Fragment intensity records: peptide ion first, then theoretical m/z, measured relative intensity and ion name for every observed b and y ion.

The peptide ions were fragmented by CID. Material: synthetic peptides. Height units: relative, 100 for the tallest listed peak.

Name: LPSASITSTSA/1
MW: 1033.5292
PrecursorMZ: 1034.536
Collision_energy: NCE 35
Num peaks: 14
365.167 4 y4
369.213 11 b4
456.245 53 b5
466.214 28 y5
569.329 100 b6
579.298 9 y6
666.330 15 y7
670.377 92 b7
737.368 9 y8
757.409 49 b8
824.400 8 y9
858.457 74 b9
921.452 45 y10
945.489 83 b10

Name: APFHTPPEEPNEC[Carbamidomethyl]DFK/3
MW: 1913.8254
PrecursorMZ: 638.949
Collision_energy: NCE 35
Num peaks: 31
227.116 1 b4++
294.181 22 y2
374.692 4 b7++
406.666 1 y6++
409.208 3 y3
439.214 17 b8++
453.224 5 b4
455.192 100 y7++
503.735 51 b9++
519.714 6 y8++
552.261 8 b10++
554.272 13 b5
569.239 10 y4
609.283 11 b11++
632.761 1 y10++
651.325 2 b6
673.804 6 b12++
681.288 19 y11++
698.281 7 y5
731.811 3 y12++
800.341 1 y13++
811.333 29 b14++
812.324 13 y6
873.875 5 y14++
877.420 16 b8
884.867 5 b15++
909.377 69 y7
922.401 1 y15++
1006.463 61 b9
1038.420 7 y8
1167.462 1 y9

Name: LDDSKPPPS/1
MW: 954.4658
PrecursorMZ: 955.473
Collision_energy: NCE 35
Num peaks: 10
300.155 32 y3
344.145 14 b3
397.208 18 y4
525.303 2 y5
559.272 5 b5
612.335 22 y6
656.325 100 b6
753.378 32 b7
842.389 15 y8
850.430 6 b8

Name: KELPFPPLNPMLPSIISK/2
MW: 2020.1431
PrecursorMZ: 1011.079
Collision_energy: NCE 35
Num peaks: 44
347.229 6 y3
371.229 13 b3
460.313 4 y4
468.282 4 b4
518.795 3 b9++
547.345 3 y5
606.855 2 y11++
615.350 41 b5
632.842 3 b11++
644.398 74 y6
655.381 3 y12++
689.384 5 b12++
703.907 86 y13++
712.403 7 b6
737.910 5 b13++
757.482 14 y7
777.442 5 y14++
781.426 7 b14++
809.456 5 b7
825.968 24 y15++
837.968 8 b15++
882.510 47 y16++
888.522 7 y8
894.510 20 b16++
922.540 16 b8
938.026 10 b17++
947.031 15 y17++
985.575 58 y9
1036.583 24 b9
1099.618 15 y10
1133.635 3 b10
1212.702 6 y11
1264.676 13 b11
1309.755 17 y12
1377.760 77 b12
1406.808 100 y13
1474.813 2 b13
1553.876 4 y14
1561.845 2 b14
1650.929 27 y15
1674.929 10 b15
1764.013 2 y16
1788.013 8 b16
1875.045 1 b17

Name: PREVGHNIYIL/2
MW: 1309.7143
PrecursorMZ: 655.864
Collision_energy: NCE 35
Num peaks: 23
245.186 5 y2
254.161 2 b2
338.680 2 b6++
383.204 2 b3
395.701 12 b7++
408.249 3 y3
452.243 24 b8++
482.272 4 b4
521.333 2 y4
529.287 2 y9++
533.775 77 b9++
539.294 9 b5
590.317 100 b10++
607.338 7 y10++
635.376 4 y5
676.353 3 b6
772.435 2 y6
790.395 4 b7
829.457 3 y7
903.480 9 b8
928.525 2 y8
1066.543 6 b9
1179.627 1 b10

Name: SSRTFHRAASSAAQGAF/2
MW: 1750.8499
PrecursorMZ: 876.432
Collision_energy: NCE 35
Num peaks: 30
331.172 11 b3
422.203 5 y4
432.220 5 b4
472.246 8 b8++
493.241 8 y5
507.765 5 b9++
551.281 14 b10++
564.278 3 y6
579.289 14 b5
587.292 5 y12++
594.797 8 b11++
630.316 11 b12++
651.310 3 y7
665.834 22 b13++
711.350 5 y14++
716.347 32 b6
729.863 27 b14++
738.342 5 y8
758.374 43 b15++
789.400 16 y15++
793.893 100 b16++
832.916 11 y16++
880.416 5 y10
943.486 3 b8
1014.523 5 b9
1036.517 24 y11
1173.576 27 y12
1259.624 3 b12
1320.644 19 y13
1421.692 30 y14